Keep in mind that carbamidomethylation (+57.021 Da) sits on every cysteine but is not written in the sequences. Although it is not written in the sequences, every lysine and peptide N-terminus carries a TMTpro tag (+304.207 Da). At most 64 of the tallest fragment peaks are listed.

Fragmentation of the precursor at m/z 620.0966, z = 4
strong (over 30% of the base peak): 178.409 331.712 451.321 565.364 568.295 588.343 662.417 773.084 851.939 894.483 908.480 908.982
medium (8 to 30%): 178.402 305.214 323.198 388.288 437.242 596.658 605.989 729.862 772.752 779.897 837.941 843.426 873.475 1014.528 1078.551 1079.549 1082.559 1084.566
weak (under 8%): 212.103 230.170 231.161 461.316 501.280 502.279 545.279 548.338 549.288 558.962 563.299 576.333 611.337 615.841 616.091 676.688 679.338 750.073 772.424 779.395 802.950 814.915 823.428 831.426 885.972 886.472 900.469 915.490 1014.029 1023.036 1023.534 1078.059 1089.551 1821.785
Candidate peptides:
1) RPAEDTDRETVAGIPNK | secure
Precursor error: +1.7 ppm
Matched intensity: 59%
Backbone bonds with an ion: 8 of 16
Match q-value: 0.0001
Source protein: AT-rich interactive domain-containing protein 2 (ARID2, Q68CP9)
Position in protein: 1517-1533
Taxon: Homo sapiens
Assigned peaks: PN internal (212.103), b1++ (231.161), cleaved tag (305.214), y3-NH3++ (323.198), y3++ (331.712), b5++ (437.242), y1+ (451.321), b1+ (461.316), b7++ (545.279), y2-NH3+ (548.338), b12+++ (549.288), y2+ (565.364), b13+++ (568.295), b14+++ (605.989), p-NH3++++ (615.841), p-NH3++++ isotope (616.091), y3+ (662.417), b9-NH3++ (679.338), b10-NH3++ (729.862), b11-NH3++ (779.395), b11-NH3++ isotope (779.897), y12++ (802.950), b12-NH3++ (814.915), b12++ (823.428), b13-NH3++ (843.426), b13++ (851.939), b5+ (873.475), b14++ (908.480), b14++ isotope (908.982), b16++ (1014.029), b7+ (1089.551)

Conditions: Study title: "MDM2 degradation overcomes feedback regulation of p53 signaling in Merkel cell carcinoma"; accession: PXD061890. The material is from Homo sapiens. The proteins had been digested by trypsin. Spectra from Orbitrap Fusion Lumos, fragmentation method HCD.